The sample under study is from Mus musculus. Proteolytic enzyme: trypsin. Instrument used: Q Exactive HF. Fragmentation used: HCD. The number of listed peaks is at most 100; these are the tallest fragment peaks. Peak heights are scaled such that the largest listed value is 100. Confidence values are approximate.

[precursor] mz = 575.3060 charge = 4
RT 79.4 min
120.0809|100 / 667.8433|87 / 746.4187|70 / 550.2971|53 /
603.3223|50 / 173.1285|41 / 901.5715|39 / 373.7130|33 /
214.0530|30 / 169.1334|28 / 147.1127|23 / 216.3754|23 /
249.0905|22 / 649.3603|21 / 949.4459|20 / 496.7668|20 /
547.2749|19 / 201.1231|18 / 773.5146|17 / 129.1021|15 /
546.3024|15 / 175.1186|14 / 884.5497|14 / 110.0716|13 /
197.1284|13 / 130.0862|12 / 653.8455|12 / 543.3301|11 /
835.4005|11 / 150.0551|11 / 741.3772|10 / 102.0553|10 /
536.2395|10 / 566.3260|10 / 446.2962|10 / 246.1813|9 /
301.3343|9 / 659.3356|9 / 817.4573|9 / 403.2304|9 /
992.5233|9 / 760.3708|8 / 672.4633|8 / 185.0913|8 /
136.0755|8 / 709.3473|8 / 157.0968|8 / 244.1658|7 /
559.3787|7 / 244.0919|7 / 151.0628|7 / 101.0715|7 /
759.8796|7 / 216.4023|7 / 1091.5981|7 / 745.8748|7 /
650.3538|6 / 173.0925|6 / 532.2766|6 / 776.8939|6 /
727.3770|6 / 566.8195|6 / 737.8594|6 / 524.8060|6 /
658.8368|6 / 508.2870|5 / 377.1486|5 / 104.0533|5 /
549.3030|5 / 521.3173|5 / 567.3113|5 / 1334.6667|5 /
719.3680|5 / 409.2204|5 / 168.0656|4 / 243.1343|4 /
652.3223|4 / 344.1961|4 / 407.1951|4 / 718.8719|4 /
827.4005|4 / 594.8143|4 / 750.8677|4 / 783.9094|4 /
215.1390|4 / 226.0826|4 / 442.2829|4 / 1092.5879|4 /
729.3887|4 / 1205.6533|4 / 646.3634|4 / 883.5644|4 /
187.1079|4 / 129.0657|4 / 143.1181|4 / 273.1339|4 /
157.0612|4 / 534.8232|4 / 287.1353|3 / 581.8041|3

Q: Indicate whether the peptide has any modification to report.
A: None to report.

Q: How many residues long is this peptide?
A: It contains 20 residues.

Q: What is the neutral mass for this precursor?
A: That works out to 2297.195 Da: (m/z − 1.00728) × 4.

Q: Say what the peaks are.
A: y1 +R = 175.1186, y3 +VE = 403.2304, y4 +F = 550.2971, y5 +V = 649.3603, y6 +P = 746.4187, y6++ = 373.7130, y7 +A = 817.4573, y11++ = 653.8455, b2 +AT = 173.0925, b4 +VH = 409.2204, b5 +V = 508.2870, b9 = 992.5233, b9++ = 496.7668, b10 +V = 1091.5981, b10++ = 546.3024, b11 +N = 1205.6533, b11++ = 603.3223, b12 +E = 1334.6667, b12++ = 667.8433, b13++ +F = 741.3772, b14++ +A = 776.8939, y2-NH3 = 287.1353, y6-NH3 = 729.3887, b11-NH3++ = 594.8143, b12-H2O++ = 658.8368, b12-NH3++ = 659.3356, a3 = 244.1658, internal PV-CO = 169.1334, internal TV-CO = 173.1285, internal PV = 197.1284, internal TV = 201.1231, internal NE-H2O = 226.0826, internal NE = 244.0919, internal PVF = 344.1961, immonium E = 102.0553, immonium H = 110.0716, immonium F = 120.0809

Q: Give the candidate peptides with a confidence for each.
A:
  ATVHVRVNDVNEFAPVFVER (99%)
Apparently also in the isolation window: TM[Oxidation]QTLLSLVK (2+, m/z 575.33): y1 = 147.1127, y2 = 246.1813, b2 = 249.0905, b3 = 377.1486, y4 = 446.2962, y5 = 559.3787, y6 = 672.4633, y7 = 773.5146, y8 = 901.5715